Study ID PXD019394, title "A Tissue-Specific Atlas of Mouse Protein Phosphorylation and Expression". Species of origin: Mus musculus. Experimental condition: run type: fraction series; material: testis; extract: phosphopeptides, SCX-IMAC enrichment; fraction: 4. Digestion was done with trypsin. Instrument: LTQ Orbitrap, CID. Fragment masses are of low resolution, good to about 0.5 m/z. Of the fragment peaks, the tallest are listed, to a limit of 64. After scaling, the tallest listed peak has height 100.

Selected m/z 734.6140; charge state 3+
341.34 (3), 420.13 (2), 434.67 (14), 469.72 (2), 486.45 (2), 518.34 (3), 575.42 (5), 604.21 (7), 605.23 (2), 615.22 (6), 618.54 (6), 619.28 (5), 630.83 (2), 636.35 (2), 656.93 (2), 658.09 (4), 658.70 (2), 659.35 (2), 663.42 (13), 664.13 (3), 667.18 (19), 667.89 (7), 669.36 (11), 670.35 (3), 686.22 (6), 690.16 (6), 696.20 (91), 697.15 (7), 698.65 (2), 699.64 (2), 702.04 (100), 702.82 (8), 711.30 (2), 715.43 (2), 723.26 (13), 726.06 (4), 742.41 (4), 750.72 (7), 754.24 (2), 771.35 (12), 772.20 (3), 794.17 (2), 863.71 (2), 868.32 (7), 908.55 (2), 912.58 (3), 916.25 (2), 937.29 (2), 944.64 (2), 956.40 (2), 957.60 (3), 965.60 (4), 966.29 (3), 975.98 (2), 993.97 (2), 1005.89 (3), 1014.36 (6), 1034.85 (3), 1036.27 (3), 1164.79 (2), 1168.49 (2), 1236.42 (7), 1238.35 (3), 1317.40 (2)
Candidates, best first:
1. SEIRES[Phospho]S[Phospho]PSNSPS[Phospho]PQGFR (35%)
2. SEIRESSPS[Phospho]NS[Phospho]PS[Phospho]PQGFR (35%)
3. SEIRESS[Phospho]PSNS[Phospho]PS[Phospho]PQGFR (10%)
4. SEIRESS[Phospho]PS[Phospho]NSPS[Phospho]PQGFR (5%)
These differ only in where the modification sits.
Species: Mus musculus
Measured neutral mass: 2200.820 Da
Peaks accounted for (first sequence):
341.34 3 none
420.13 2 none
434.67 14 y7++
469.72 2 none
486.45 2 none
518.34 3 b9-H3PO4++
575.42 5 b10-H3PO4++
604.21 7 y5+
605.23 2 y5+ 13C
615.22 6 b5+
618.54 6 none
619.28 5 none
630.83 2 none
636.35 2 none
656.93 2 none
658.09 4 none
658.70 2 none
659.35 2 none
663.42 13 none
664.13 3 none
667.18 19 b12-H3PO4++
667.89 7 none
669.36 11 none
670.35 3 none
686.22 6 none
690.16 6 none
696.20 91 none
697.15 7 none
698.65 2 none
699.64 2 none
702.04 100 prec-H3PO4+++
702.82 8 none
711.30 2 none
715.43 2 none
723.26 13 none
726.06 4 none
742.41 4 none
750.72 7 b13-H3PO4++
754.24 2 none
771.35 12 y6+
772.20 3 y6+ 13C
794.17 2 none
863.71 2 none
868.32 7 y7+
908.55 2 none
912.58 3 none
916.25 2 none
937.29 2 none
944.64 2 none
956.40 2 none
957.60 3 none
965.60 4 b17-H3PO4++
966.29 3 none
975.98 2 none
993.97 2 none
1005.89 3 none
1014.36 6 b17++
1034.85 3 none
1036.27 3 none
1164.79 2 none
1168.49 2 none
1236.42 7 none
1238.35 3 none
1317.40 2 none